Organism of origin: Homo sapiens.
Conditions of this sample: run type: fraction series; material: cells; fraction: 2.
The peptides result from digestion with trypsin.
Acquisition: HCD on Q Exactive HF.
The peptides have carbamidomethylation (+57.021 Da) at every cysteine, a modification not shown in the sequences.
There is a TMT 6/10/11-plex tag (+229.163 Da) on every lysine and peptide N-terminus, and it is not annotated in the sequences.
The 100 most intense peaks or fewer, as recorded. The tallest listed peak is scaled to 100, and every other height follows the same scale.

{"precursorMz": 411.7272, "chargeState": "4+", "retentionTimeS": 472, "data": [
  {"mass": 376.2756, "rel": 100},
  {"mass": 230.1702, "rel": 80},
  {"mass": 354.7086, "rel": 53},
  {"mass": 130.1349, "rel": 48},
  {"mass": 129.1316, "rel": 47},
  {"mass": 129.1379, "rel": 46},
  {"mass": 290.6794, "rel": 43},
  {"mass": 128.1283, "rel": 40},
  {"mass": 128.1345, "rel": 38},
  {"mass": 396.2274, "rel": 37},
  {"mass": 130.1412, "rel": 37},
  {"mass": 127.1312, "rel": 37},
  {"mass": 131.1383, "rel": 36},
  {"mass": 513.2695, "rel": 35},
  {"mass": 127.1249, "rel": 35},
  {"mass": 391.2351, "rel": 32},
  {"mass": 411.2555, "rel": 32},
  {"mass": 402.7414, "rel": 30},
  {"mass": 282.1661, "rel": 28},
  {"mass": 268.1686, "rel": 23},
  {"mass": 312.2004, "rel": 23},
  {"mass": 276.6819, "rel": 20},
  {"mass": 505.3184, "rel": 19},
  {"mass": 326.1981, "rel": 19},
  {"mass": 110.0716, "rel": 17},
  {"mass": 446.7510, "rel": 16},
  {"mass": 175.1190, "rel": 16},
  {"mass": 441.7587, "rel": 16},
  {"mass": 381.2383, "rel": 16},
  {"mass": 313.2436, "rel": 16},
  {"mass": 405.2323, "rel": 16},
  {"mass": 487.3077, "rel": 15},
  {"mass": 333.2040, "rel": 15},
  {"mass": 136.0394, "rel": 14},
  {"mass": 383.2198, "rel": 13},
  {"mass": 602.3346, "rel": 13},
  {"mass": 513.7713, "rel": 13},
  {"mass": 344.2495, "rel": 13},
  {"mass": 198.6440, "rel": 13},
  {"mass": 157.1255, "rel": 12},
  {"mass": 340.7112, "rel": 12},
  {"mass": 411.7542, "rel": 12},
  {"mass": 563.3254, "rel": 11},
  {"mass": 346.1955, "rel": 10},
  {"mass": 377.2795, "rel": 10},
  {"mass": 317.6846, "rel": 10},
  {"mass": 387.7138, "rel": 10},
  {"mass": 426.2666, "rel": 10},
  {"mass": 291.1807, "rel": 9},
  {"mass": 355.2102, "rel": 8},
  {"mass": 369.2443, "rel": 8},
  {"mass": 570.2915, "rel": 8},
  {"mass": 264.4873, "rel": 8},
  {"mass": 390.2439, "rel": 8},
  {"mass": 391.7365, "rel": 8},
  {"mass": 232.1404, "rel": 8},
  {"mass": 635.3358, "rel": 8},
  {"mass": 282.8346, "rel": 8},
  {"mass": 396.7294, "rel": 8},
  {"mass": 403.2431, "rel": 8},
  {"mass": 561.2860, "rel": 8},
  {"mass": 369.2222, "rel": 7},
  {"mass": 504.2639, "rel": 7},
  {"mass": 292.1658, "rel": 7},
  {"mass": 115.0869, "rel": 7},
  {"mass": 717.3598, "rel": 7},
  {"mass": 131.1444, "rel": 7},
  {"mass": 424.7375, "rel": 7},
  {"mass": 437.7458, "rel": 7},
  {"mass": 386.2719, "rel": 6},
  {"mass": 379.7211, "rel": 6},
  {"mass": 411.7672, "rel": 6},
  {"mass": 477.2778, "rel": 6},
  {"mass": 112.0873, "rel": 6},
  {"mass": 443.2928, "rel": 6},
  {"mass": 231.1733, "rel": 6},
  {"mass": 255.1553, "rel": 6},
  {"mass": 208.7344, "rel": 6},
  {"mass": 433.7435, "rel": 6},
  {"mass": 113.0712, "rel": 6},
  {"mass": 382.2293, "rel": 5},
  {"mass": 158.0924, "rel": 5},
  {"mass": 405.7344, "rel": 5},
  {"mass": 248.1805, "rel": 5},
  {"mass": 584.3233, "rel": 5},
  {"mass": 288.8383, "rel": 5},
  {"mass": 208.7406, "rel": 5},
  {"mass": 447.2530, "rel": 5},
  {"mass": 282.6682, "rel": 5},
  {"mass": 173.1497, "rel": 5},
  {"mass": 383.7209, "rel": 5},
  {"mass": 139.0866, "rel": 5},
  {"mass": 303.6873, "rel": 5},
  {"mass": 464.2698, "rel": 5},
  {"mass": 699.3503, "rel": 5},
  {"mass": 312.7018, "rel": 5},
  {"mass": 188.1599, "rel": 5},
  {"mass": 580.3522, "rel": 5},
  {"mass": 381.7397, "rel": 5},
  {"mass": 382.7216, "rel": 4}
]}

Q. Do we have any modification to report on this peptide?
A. None to report.

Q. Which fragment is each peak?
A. y1 +K 376.28, y2 +E 505.32, b1 +R 386.27, b2 +G 443.29, b3 +H 580.35, b3^2+ 290.68, b4^2+ +A 326.20, b5^2+ +G 354.71, b6^2+ +T 405.23, b8^2+ +TD 513.27, b9^2+ +N 570.29, y2-H2O 487.31, y3-NH3 602.33, y4-NH3 717.36, b2-NH3 426.27, b3-NH3 563.33, b3-NH3^2+ 282.17, b4-NH3^2+ 317.68, b5-NH3^2+ 346.20, b6-H2O^2+ 396.23, b7-H2O^2+ 446.75, b8-H2O^2+ 504.26, b9-H2O^2+ 561.29, immonium H 110.07, immonium R-NH3 112.09, cleaved tag 230.17, tag reporter 127.12, tag reporter 127.13, tag reporter 128.13, tag reporter 128.13, tag reporter 129.13, tag reporter 129.14, tag reporter 130.13, tag reporter 130.14, tag reporter 131.14, tag reporter 131.14, cleaved tag isotope 231.17, b3-NH3^2+ isotope 282.67, b3^2+ isotope 291.18, b5^2+ isotope 355.21, y1 isotope 377.28, b6-H2O^2+ isotope 396.73, b6^2+ isotope 405.73, b7-H2O^2+ isotope 447.25, b8^2+ isotope 513.77

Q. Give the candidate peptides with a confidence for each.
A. RGHAGTTDNEK
Certainty: 99%
Other contenders: nothing close

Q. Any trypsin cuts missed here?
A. 1; cleavage was missed after R1.

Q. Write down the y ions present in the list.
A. y1 and y2.

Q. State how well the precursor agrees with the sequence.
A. The mass error is +0.3 ppm, as the calculated m/z is 411.7271.